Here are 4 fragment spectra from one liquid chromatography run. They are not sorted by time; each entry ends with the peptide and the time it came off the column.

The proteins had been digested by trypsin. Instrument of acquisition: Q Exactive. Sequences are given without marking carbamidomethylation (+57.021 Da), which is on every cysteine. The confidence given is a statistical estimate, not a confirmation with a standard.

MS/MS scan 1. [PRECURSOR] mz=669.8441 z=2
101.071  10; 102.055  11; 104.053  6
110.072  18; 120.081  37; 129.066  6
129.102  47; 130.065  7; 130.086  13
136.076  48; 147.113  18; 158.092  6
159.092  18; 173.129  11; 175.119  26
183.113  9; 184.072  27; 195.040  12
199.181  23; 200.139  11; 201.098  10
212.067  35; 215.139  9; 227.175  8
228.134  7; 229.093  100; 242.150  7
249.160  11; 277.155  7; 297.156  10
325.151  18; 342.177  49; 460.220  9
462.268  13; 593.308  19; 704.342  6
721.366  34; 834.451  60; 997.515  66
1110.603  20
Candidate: NNLYLQMSSLR (very high)
Peaks accounted for: 175.119 [y1], 462.268 [y4], 593.308 [y5], 297.156 [y5²⁺], 721.366 [y6], 834.451 [y7], 997.515 [y8], 1110.603 [y9], 229.093 [b2], 342.177 [b3], 158.092 [y1-NH3], 704.342 [y6-NH3], 212.067 [b2-NH3], 325.151 [b3-NH3], 201.098 [a2], 200.139 [int. NL-CO], 228.134 [int. NL], 242.150 [int. LQ], 249.160 [int. LY-CO], 277.155 [int. LY], 460.220 [int. LQMS], 101.071 [imm(Q)], 104.053 [imm(M)], 136.076 [imm(Y)]
Recorded at 34.2 min

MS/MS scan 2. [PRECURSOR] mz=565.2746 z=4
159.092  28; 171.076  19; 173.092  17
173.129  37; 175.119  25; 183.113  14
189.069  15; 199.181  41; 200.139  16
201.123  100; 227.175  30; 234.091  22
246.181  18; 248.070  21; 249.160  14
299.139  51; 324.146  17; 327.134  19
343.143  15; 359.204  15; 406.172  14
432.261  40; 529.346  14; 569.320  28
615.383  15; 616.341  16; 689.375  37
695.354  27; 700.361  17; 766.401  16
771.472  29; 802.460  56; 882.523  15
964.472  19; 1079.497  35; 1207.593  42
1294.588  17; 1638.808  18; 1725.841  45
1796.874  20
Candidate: LSCTASGFNIKDTYMHWVK (very high)
Peaks accounted for: 246.181 [y2], 432.261 [y3], 569.320 [y4], 700.361 [y5], 964.472 [y7], 1079.497 [y8], 1207.593 [y9], 1638.808 [y13], 1725.841 [y14], 1796.874 [y15], 201.123 [b2], 183.113 [b2-H2O], 343.143 [b3-H2O], 173.129 [a2], 173.092 [int. TA], 248.070 [int. SC], 324.146 [int. HW], 406.172 [int. SGFN], 159.092 [imm(W)]
Recorded at 36.4 min

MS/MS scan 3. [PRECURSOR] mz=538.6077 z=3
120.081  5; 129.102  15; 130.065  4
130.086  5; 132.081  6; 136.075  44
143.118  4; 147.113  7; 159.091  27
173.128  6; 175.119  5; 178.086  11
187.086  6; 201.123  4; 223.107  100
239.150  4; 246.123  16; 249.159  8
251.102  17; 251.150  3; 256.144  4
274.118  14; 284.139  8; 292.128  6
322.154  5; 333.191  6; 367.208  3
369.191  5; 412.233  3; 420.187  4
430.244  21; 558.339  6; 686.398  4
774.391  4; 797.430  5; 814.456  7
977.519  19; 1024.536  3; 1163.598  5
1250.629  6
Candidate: SYLSWYQQKPWK (very high)
Peaks accounted for: 147.113 [y1], 333.191 [y2], 430.244 [y3], 558.339 [y4], 686.398 [y5], 814.456 [y6], 977.519 [y7], 1163.598 [y8], 1250.629 [y9], 251.102 [b2], 129.102 [y1-H2O], 130.086 [y1-NH3], 412.233 [y3-H2O], 797.430 [y6-NH3], 223.107 [a2], 173.128 [int. LS-CO], 201.123 [int. LS], 246.123 [int. SW-CO], 256.144 [int. PW-CO], 274.118 [int. SW], 284.139 [int. PW], 292.128 [int. YQ], 420.187 [int. YQQ], 136.075 [imm(Y)], 159.091 [imm(W)]
Recorded at 32.8 min

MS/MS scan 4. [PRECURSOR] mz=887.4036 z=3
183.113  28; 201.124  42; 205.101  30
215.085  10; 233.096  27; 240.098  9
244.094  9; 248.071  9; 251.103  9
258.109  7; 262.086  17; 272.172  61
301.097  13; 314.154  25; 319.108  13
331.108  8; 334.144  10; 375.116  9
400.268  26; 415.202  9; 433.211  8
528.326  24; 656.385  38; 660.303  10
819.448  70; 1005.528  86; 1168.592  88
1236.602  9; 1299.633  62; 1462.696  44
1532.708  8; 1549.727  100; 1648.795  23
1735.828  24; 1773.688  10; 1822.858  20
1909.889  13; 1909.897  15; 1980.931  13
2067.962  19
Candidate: VTMTCSASSSVSYMYWYQQKPR (very high)
Peaks accounted for: 272.172 [y2], 400.268 [y3], 528.326 [y4], 656.385 [y5], 819.448 [y6], 1005.528 [y7], 1168.592 [y8], 1299.633 [y9], 1462.696 [y10], 1549.727 [y11], 1648.795 [y12], 1735.828 [y13], 1822.858 [y14], 1909.889 [y15], 1980.931 [y16], 2067.962 [y17], 201.124 [b2], 433.211 [b4], 1532.708 [y11-NH3], 183.113 [b2-H2O], 314.154 [b3-H2O], 415.202 [b4-H2O], 205.101 [int. TM-CO], 215.085 [int. TM-H2O], 233.096 [int. TM], 248.071 [int. CS], 251.103 [int. SY], 262.086 [int. TC], 301.097 [int. CSA-H2O], 319.108 [int. CSA], 334.144 [int. TMT]
Recorded at 35.0 min